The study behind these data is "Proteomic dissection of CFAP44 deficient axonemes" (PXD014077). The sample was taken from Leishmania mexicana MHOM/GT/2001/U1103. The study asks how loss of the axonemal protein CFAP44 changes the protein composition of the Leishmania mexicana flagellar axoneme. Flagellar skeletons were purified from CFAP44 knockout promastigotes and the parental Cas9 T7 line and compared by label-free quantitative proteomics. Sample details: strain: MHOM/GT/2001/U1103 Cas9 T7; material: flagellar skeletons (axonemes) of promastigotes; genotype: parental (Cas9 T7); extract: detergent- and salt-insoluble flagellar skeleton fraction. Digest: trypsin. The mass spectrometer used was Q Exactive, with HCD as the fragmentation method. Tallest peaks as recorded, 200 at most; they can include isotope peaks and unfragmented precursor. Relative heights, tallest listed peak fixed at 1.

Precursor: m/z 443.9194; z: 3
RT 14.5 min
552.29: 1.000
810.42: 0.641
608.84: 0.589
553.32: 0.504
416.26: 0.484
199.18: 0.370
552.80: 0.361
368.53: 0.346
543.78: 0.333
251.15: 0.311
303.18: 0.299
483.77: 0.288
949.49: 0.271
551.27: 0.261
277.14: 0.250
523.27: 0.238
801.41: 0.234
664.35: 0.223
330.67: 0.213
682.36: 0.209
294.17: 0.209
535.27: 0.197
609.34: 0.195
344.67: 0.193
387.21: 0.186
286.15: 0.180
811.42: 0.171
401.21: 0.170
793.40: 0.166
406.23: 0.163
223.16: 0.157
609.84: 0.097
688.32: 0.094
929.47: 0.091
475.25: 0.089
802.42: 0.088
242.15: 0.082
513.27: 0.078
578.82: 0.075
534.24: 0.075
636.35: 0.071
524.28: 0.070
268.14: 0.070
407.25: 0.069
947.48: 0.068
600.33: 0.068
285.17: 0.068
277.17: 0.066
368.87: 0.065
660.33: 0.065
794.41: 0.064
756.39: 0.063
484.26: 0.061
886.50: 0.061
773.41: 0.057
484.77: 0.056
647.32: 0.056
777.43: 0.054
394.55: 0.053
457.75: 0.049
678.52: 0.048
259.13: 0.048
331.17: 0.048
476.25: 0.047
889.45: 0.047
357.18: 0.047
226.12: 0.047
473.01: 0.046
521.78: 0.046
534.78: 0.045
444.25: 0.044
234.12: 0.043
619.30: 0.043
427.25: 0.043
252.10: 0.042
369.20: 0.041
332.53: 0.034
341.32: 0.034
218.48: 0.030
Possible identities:
#1 ILHRQEHLQR [high]
Modified residues: none; Molecular formula: C57H96N22O15; Share of listed intensity explained: 71%; Cleavages seen: 8 of 9; Protein match: Uncharacterized protein (LMXM_30_1670, E9B1W7); Protein's organism: Leishmania mexicana; Neutral mass: 1328.736 Da
Labelled peaks:
- 199.18: a2
- 223.16: internal LH-CO
- 242.15: internal LQ
- 251.15: internal LH
- 277.17: y4 2+
- 285.17: y2-H2O
- 286.15: y2-NH3
- 294.17: internal HR
- 303.18: y2
- 368.53: y8 3+
- 368.87: y8 3+ isotope
- 369.20: y8 3+ 2nd isotope
- 406.23: y9 3+
- 407.25: internal LHR
- 416.26: y3
- 457.75: b7 2+
- 475.25: y7-NH3 2+
- 483.77: y7 2+
- 484.26: y7 2+ isotope
- 484.77: y7 2+ 2nd isotope
- 543.78: y8-NH3 2+
- 551.27: internal HRQE
- 552.29: y8 2+
- 552.80: y8 2+ isotope
- 553.32: y4
- 600.33: y9-NH3 2+
- 608.84: y9 2+
- 609.34: y9 2+ isotope
- 609.84: y9 2+ 2nd isotope
- 664.35: y5-H2O
- 682.36: y5
- 777.43: b6
- 793.40: y6-NH3
- 794.41: y6-NH3 isotope
- 810.42: y6
- 811.42: y6 isotope
- 949.49: y7-NH3